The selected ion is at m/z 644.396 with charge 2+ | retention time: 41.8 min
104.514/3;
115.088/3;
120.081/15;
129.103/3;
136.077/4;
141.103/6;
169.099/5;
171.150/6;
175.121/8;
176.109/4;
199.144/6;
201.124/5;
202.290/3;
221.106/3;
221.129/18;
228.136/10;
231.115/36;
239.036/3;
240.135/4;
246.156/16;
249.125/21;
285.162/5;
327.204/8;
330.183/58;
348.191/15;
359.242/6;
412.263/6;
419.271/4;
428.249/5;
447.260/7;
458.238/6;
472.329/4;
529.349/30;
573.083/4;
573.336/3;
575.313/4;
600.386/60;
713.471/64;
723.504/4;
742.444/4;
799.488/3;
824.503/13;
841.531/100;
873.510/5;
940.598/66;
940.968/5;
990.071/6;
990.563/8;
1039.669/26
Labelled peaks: {"120.081": "Imm-F", "171.150": "internal-VV-CO", "175.121": "y1", "199.144": "internal-VV", "201.124": "internal-TV", "221.129": "a2", "228.136": "internal-VQ", "231.115": "b2-H2O", "246.156": "y2", "249.125": "b2", "327.204": "internal-VVQ", "330.183": "b3-H2O", "348.191": "b3", "359.242": "y3", "419.271": "a4", "447.260": "b4", "472.329": "y4", "529.349": "y5", "600.386": "y6", "713.471": "y7", "824.503": "y8-NH3", "841.531": "y8", "940.598": "y9", "1039.669": "y10"}
Putative IDs: {"FTVVQIAGLIAR": 0.99}
Modifications: none | Share of listed intensity explained: 85% | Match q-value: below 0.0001 | Neutral mass: 1286.777 Da | Order not fixed by the main ion series: F1-T2

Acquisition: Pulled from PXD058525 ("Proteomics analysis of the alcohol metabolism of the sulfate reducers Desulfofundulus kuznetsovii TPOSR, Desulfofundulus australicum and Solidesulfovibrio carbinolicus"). The sample: material: cells; genotype: wild type; treatment: electron donor: ethanol; dose: 20 mM; medium: sulfate basal medium with cobalt and vitamin B12; time: mid-exponential phase. Proteins were proteolysed with trypsin. Spectra from Orbitrap Exploris 480, fragmentation method HCD.